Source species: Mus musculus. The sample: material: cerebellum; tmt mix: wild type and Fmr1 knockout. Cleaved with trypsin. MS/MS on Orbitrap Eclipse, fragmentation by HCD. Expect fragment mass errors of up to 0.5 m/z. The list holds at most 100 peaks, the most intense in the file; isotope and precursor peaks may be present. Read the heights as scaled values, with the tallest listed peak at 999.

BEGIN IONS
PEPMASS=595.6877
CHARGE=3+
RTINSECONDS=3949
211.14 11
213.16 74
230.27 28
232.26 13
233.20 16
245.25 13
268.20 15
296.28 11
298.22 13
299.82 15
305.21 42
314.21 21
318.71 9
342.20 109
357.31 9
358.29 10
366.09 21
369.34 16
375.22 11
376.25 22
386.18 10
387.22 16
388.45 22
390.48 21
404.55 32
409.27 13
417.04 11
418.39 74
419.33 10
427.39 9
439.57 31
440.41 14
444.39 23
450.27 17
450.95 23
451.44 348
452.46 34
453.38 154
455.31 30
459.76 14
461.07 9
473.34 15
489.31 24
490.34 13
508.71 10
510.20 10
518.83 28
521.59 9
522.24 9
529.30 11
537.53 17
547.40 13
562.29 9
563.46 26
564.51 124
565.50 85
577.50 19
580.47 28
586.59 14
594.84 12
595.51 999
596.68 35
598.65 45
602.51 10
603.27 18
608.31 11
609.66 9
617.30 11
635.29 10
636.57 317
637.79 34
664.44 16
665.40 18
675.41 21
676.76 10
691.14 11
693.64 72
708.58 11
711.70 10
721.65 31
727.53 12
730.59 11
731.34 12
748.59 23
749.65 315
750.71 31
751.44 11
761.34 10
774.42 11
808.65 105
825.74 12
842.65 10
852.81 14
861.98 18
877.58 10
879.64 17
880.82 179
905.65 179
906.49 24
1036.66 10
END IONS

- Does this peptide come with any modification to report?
  Yes. The peptide carries the following: a TMTpro tag on the N-terminus and a TMTpro tag on K10.

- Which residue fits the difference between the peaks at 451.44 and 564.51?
  The residue matching the gap of 113.07 is leucine or isoleucine (L/I), residue mass 113.08.

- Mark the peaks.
  451.44 y1
564.51 y2
693.64 y3
808.65 y4
905.65 y5
453.38 y5++
1036.66 y6
418.39 b1
636.57 b3
749.65 b4
390.48 a1
537.53 a2
721.65 a4
419.33 b1 isotope
452.46 y1 isotope
750.71 b4 isotope
906.49 y5 isotope

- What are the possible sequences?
  [TMTpro]-LFAIMPDELK[TMTpro]
Confidence: secure
Lower-ranked matches: none close

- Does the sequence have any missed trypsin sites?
  Count: 0.